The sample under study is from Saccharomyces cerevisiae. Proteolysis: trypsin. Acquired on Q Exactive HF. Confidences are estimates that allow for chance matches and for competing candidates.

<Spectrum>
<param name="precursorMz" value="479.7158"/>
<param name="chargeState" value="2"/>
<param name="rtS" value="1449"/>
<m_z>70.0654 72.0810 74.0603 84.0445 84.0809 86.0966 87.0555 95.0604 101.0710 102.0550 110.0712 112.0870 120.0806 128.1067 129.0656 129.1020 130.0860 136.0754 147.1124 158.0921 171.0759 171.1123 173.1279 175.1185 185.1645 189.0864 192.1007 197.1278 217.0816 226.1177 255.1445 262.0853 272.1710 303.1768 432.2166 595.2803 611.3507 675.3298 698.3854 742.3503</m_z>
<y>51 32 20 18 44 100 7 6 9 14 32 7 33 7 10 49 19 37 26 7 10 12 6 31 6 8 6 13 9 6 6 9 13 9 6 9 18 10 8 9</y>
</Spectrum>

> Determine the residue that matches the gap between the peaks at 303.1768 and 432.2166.
The spacing comes out at 129.0398. That corresponds to glutamate (E), residue mass 129.0426.

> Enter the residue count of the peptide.
It has 7 residues.

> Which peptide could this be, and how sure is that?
{"TDFYEQR": "99%"}

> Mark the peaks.
- 175.1185: y1
- 303.1768: y2
- 432.2166: y3
- 595.2803: y4
- 742.3503: y5
- 217.0816: b2
- 158.0921: y1-NH3
- 74.0603: a1
- 189.0864: a2
- 84.0445: Imm-E-H2O
- 101.0710: Imm-Q
- 102.0550: Imm-E
- 112.0870: Imm-R-NH3
- 120.0806: Imm-F
- 136.0754: Imm-Y